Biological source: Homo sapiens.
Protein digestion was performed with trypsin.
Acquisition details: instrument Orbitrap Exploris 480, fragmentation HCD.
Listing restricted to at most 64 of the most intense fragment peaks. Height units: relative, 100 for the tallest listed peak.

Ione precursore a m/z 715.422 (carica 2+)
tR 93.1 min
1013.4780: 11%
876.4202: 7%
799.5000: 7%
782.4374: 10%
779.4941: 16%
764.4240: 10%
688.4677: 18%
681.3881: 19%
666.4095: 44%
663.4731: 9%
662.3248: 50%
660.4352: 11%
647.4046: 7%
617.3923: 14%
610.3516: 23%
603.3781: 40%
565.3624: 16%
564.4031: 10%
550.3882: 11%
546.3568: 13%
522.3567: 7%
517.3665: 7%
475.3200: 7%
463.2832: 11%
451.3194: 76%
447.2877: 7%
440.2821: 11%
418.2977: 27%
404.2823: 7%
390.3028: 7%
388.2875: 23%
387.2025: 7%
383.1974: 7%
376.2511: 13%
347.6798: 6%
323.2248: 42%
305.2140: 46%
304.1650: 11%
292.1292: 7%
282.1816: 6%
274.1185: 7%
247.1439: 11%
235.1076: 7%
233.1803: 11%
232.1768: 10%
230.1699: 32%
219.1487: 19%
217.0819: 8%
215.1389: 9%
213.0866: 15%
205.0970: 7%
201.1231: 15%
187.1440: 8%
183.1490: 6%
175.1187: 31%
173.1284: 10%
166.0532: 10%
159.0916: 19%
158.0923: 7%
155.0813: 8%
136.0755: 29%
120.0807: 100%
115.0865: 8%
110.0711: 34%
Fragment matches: 120.0807 imm. F, 451.3194 y1, 305.2140 cleaved tag, 666.4095 y3, 219.1487 a2, 565.3624 y2, 779.4941 y4, 304.1650 b3, 247.1439 b2, 274.1185 int GFS-H2O, 292.1292 int GFS
Leading candidate: VFGFSLITNK[+304.2071] (prob. 99%)
Modifications: a TMTpro tag on K10
Monoisotopic mass: 1428.8301 Da
Explained intensity: 32%
Bond coverage: 6 of 9
Protein: Purine nucleoside phosphorylase (PNP, P00491)
Protein's organism: Homo sapiens
Measured neutral mass: 1428.829 Da
Stretches of unproven order: V1-F2, F4-L6